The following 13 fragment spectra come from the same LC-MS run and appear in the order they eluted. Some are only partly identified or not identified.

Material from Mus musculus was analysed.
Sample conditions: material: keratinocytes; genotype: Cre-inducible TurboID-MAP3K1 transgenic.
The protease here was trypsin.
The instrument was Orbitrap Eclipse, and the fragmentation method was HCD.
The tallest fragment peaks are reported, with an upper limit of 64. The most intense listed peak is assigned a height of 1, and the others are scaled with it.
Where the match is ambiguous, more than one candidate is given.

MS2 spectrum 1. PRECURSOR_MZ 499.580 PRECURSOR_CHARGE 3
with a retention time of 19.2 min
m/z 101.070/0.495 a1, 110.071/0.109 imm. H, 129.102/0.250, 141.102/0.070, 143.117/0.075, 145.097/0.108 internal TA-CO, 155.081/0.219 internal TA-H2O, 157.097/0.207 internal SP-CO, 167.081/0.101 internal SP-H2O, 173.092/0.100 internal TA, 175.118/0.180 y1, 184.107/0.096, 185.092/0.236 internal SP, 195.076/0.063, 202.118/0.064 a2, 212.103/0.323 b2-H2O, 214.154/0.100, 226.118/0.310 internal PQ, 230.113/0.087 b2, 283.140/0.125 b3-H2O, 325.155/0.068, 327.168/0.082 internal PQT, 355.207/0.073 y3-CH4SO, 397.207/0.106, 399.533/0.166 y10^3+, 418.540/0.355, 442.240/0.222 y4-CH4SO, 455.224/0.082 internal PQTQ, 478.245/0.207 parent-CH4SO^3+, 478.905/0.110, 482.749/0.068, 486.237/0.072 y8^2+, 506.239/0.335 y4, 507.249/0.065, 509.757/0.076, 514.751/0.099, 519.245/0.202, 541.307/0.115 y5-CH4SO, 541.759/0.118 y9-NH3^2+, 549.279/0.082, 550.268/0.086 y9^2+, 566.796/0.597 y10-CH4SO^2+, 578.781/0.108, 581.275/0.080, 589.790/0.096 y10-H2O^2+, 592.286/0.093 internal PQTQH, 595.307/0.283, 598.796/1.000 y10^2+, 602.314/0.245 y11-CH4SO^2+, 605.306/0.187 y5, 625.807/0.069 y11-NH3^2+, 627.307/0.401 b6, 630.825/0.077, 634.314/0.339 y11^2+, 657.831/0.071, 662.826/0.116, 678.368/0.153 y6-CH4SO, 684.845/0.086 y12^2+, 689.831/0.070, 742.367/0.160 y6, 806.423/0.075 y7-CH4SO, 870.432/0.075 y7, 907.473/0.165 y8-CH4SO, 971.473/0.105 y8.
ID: [Carbamidomethyl]-ATAPQTQHVSPM[Oxidation]R
Confidence: very likely
Elemental formula: C61H101N21O21S
Share of listed intensity explained: 75%
From protein: Elongation factor 1-delta (Eef1d, P57776)
Protein positions: 124-136
Organism: Mus musculus
Observed mass: 1495.718 Da
Stretches of unproven order: S10-M12

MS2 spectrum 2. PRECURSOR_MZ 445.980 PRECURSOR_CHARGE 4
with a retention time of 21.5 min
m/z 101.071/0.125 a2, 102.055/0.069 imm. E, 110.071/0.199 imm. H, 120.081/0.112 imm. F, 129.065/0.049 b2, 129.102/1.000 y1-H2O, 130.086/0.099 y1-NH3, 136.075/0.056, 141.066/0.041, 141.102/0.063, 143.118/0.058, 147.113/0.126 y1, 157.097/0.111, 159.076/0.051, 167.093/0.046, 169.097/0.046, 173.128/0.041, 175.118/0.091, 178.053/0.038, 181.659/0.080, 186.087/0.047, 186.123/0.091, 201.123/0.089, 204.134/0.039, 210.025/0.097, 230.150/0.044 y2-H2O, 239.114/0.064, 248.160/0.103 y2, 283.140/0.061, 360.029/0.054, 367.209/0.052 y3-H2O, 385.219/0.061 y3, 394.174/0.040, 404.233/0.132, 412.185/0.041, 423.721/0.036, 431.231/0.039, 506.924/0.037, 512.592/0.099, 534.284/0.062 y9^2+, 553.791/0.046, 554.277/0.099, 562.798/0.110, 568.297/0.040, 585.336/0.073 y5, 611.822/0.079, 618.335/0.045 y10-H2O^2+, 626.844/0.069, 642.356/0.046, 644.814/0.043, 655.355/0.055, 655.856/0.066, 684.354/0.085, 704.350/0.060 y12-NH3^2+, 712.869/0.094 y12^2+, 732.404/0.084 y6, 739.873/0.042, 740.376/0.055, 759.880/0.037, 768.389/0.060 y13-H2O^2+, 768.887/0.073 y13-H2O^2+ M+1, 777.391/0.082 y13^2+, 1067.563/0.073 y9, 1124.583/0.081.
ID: AGVENGK[Carboxymethyl]PTHFTVHTK
Confidence: likely
Observed mass: 1779.891 Da

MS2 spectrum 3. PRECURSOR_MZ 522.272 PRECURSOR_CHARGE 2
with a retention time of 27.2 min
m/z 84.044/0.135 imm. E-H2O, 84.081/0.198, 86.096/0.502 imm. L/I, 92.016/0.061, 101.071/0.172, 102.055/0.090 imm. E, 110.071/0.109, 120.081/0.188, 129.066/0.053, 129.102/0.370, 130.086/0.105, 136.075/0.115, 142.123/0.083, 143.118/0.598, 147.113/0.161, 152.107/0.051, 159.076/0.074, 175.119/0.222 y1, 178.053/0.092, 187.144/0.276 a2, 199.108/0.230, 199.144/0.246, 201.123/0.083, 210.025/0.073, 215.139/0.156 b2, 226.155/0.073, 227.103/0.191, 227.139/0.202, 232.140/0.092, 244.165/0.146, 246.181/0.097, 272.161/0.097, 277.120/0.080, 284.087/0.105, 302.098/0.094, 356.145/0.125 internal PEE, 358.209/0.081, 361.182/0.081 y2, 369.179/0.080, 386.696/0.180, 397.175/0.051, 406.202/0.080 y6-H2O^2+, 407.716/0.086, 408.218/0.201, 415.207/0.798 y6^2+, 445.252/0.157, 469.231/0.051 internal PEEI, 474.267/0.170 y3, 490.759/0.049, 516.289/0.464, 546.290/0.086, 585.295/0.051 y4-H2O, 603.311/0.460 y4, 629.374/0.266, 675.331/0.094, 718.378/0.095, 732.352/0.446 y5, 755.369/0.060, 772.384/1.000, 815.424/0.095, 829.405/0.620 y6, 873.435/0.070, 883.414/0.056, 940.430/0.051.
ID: LTPEEIE[Carbamidomethyl]R
Confidence: likely
Observed mass: 1042.529 Da

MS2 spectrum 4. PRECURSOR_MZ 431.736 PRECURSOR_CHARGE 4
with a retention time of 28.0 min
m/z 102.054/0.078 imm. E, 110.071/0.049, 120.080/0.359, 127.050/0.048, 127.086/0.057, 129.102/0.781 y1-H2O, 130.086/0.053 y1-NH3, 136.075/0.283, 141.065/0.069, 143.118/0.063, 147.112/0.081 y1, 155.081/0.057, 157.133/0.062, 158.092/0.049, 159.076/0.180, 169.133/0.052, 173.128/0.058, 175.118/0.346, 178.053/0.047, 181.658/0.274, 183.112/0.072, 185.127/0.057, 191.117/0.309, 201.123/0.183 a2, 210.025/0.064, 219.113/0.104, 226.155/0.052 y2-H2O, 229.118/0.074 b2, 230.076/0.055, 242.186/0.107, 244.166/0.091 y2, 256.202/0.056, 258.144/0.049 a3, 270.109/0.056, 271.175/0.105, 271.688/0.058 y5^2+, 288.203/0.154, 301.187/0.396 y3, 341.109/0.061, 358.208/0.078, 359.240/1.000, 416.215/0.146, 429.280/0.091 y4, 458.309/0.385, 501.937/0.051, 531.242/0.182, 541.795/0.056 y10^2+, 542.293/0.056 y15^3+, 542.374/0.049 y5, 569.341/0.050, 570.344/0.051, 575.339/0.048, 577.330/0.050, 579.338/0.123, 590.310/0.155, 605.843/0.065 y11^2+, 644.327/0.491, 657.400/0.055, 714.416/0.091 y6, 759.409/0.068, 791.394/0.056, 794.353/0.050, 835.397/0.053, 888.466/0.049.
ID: VEGDLKGPDVD[Carbamidomethyl]IKGPK
Confidence: toss-up
Other contenders: VEGDLKGPD[Carbamidomethyl]VDIKGPK (long shot)
Too few site-determining ions to place the modification firmly.
Observed mass: 1722.915 Da

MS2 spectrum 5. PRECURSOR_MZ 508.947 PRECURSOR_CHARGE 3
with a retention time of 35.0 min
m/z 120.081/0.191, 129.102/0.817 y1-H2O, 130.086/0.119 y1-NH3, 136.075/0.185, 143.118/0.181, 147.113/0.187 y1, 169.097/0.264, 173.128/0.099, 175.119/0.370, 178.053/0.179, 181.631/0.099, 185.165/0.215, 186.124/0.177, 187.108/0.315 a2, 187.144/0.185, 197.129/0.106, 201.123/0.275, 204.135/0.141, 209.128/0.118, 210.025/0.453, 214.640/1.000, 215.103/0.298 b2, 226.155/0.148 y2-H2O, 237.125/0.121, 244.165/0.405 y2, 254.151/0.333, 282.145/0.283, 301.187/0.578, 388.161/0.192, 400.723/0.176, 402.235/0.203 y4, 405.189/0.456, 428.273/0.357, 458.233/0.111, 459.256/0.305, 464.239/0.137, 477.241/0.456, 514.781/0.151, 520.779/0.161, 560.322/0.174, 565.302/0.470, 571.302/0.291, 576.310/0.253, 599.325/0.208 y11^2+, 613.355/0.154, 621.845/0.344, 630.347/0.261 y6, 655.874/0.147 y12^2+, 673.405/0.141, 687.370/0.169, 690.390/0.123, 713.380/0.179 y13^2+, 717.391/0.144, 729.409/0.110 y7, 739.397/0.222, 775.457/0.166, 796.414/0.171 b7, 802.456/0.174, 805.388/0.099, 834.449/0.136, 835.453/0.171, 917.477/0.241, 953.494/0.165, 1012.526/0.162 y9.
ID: VDLKGPE[Carbamidomethyl]VDISAPK
Confidence: toss-up
Other contenders: VDLK[Carbamidomethyl]GPEVDISAPK (long shot)
Too few site-determining ions to place the modification firmly.
Observed mass: 1523.819 Da

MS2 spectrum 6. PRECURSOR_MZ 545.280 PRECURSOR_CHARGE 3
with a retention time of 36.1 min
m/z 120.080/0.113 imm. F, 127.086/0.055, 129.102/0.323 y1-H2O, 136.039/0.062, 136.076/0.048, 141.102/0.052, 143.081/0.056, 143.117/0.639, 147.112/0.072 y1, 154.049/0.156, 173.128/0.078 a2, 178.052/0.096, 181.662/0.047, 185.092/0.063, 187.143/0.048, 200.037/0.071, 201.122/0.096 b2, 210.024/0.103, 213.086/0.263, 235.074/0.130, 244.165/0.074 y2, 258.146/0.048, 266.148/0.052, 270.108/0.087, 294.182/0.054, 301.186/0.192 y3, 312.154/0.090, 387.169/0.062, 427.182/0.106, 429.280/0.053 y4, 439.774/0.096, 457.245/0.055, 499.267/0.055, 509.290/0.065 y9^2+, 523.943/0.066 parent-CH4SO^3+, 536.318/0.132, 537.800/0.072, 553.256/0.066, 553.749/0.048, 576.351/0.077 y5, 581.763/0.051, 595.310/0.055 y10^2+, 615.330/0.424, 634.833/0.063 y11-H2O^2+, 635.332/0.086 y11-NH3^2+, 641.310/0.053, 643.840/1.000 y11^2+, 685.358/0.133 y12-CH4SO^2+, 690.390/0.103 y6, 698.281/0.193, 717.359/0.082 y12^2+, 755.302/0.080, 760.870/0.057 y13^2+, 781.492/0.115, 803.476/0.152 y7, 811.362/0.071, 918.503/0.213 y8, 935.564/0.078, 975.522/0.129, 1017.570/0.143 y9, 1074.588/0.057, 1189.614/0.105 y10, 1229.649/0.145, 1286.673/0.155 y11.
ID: ISM[Oxidation]PD[Carbamidomethyl]VDLNFKGPK
Confidence: toss-up
Other contenders: ISM[Oxidation]PDVD[Carbamidomethyl]LNFKGPK (long shot)
Too few site-determining ions to place the modification firmly.
Observed mass: 1632.818 Da

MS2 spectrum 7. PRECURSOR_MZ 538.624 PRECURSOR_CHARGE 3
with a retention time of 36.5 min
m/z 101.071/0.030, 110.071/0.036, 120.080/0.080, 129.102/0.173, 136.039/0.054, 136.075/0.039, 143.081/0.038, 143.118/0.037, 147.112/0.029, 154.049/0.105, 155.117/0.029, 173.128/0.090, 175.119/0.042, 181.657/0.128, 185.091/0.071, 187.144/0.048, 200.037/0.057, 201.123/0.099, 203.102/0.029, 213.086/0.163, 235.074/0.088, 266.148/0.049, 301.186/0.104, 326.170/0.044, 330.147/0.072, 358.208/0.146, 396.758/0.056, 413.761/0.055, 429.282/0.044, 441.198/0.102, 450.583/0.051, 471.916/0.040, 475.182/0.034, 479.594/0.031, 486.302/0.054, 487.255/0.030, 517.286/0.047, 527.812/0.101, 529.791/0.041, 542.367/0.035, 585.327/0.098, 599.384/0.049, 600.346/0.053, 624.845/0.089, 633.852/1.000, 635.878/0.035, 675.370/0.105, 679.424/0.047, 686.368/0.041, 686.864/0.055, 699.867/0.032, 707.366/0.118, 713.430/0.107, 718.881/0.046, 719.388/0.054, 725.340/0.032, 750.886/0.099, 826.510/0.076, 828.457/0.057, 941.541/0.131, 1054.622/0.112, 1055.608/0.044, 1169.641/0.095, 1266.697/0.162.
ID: unassigned
Observed mass: 1612.850 Da

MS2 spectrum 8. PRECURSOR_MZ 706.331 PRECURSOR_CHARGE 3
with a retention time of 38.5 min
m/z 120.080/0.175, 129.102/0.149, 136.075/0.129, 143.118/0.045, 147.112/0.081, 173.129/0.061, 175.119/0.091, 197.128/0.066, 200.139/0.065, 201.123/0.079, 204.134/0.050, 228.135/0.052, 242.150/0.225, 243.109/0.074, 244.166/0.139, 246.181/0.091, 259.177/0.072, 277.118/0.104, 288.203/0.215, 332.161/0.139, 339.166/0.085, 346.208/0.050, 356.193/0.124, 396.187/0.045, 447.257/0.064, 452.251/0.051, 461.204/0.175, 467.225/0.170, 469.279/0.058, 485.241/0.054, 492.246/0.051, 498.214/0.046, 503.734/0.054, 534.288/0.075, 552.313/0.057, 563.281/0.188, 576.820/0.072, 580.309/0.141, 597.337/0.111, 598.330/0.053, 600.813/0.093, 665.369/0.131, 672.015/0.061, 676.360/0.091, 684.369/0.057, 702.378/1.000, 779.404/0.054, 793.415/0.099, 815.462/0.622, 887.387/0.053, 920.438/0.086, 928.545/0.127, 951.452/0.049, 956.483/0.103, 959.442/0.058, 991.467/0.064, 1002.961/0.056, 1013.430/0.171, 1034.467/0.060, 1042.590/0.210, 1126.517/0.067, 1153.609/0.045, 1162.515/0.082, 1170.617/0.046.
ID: not identified
Observed mass: 2115.971 Da

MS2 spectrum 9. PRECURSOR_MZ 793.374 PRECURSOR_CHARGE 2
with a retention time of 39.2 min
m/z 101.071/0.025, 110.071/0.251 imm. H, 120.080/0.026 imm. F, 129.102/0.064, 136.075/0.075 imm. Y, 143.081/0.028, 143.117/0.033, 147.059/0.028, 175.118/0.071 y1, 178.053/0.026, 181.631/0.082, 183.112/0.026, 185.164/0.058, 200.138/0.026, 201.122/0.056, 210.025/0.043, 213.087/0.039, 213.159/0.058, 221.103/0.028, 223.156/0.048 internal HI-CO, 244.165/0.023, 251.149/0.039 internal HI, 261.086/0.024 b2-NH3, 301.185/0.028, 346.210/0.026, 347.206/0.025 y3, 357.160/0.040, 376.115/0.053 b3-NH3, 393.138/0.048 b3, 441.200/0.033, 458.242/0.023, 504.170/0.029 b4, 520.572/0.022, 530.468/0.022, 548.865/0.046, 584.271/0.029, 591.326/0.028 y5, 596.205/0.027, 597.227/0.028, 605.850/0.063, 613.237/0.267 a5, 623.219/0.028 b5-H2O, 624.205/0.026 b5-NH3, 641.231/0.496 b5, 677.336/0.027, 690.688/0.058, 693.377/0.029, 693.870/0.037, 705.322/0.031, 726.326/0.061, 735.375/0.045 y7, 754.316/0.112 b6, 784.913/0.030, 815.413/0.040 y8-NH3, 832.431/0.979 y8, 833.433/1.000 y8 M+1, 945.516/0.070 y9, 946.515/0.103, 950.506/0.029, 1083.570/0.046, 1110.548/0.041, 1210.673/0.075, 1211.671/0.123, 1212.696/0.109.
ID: YNDQ[Ammonia-loss]HIPGSPFTAR
Confidence: toss-up
Other contenders: YN[Ammonia-loss]DQHIPGSPFTAR (long shot)
Too few site-determining ions to place the modification firmly.
Observed mass: 1584.733 Da

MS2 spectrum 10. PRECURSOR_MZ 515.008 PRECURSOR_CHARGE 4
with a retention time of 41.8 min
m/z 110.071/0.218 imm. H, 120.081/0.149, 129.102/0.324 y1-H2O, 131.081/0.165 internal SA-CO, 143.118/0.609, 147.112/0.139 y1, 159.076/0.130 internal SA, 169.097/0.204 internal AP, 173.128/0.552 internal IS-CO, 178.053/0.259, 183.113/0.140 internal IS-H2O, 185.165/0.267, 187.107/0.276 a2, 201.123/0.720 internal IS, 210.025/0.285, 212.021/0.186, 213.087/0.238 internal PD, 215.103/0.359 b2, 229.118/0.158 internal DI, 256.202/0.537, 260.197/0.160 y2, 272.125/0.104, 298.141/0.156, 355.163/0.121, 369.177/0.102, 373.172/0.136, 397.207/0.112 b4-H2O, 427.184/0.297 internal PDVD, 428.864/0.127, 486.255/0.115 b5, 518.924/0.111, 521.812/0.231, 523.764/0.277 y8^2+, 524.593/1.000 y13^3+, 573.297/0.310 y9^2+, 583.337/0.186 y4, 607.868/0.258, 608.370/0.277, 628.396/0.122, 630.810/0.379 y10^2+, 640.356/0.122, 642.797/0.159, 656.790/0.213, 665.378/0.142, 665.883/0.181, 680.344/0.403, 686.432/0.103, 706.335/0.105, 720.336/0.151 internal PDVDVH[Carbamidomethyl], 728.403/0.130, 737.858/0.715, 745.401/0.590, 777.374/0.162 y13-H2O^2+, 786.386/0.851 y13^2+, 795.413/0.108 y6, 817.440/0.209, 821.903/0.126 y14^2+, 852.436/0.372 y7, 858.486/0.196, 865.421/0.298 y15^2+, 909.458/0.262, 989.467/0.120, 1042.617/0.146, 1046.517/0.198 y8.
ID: VDISAPDVDVH[Carbamidomethyl]GPDWHLK
Confidence: toss-up
Other contenders: VDISAPDVDVHGPDWH[Carbamidomethyl]LK (long shot); VDISAPDVDVHGPD[Carbamidomethyl]WHLK (long shot)
Too few site-determining ions to place the modification firmly.
Observed mass: 2056.003 Da

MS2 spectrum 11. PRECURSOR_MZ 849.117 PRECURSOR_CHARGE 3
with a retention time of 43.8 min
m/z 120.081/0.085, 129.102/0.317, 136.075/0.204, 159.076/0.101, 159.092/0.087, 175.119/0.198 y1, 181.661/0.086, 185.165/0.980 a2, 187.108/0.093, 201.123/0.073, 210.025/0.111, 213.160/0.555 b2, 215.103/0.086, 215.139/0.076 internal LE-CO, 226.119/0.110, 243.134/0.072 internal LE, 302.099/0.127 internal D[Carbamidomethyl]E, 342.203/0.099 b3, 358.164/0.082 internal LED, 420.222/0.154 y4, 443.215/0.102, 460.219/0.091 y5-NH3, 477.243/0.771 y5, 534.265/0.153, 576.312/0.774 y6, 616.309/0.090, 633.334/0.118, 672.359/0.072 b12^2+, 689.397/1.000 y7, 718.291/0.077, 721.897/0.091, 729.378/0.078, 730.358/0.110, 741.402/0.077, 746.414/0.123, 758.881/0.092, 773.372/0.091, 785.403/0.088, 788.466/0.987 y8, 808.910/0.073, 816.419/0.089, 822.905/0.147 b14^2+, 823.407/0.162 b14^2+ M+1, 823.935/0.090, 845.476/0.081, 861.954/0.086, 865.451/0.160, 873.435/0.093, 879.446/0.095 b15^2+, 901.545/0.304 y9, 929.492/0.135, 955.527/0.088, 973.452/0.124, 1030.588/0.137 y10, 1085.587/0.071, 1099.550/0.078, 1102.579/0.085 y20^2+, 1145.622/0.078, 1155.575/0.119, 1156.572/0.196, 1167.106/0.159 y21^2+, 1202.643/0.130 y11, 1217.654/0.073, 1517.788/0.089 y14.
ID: VLEDSDLKKSDID[Carbamidomethyl]EIVLVGGSTR
Confidence: likely
Observed mass: 2544.329 Da

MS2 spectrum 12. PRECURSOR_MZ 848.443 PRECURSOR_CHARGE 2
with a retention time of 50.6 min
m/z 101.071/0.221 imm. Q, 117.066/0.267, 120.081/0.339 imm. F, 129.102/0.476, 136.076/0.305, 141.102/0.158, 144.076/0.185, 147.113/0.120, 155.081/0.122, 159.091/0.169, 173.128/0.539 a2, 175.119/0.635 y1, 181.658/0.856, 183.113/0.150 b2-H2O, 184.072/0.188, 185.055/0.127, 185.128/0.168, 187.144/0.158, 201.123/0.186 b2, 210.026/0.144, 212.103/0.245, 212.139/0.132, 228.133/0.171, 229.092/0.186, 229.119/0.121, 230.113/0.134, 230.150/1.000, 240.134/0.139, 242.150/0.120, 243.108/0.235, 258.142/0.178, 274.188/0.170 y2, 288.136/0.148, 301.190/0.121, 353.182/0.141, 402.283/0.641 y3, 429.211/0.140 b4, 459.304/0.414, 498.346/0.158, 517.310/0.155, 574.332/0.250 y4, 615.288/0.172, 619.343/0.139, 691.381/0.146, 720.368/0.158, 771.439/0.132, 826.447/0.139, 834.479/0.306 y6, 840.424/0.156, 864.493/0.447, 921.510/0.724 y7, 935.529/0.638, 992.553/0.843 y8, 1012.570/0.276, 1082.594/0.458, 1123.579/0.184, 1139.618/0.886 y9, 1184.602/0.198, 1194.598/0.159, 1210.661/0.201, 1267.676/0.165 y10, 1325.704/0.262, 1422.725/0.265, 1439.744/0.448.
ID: SLNNQFASFID[Carbamidomethyl]KVR
Confidence: toss-up
Other contenders: SLNNQFASFIDK[Carbamidomethyl]VR (long shot)
Too few site-determining ions to place the modification firmly.
Observed mass: 1694.871 Da

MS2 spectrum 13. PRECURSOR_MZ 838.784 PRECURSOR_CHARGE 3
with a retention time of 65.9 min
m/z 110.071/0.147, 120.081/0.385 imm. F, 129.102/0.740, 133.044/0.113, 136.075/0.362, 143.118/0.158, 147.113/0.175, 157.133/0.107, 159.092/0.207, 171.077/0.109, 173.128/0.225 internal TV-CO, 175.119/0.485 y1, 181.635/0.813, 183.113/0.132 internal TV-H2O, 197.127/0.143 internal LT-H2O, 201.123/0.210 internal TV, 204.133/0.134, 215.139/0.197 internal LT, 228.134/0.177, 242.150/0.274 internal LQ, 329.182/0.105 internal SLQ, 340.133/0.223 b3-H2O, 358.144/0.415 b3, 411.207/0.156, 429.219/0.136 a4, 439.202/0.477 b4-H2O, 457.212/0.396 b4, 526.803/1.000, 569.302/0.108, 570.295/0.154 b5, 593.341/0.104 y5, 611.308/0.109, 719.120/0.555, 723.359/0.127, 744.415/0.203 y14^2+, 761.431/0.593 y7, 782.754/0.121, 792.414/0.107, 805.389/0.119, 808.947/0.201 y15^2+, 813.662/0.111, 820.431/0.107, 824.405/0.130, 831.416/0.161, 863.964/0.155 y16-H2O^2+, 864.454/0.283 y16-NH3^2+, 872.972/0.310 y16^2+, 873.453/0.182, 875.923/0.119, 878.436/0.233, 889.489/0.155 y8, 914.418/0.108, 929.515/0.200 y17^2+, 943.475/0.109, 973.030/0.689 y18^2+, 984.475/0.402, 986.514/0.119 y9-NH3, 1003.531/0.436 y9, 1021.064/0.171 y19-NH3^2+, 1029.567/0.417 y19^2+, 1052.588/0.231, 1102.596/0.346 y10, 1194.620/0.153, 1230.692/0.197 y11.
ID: C[Pyro-carbamidomethyl]LTVLSLQESGLKVNQPASFAIR
Confidence: likely
Observed mass: 2513.330 Da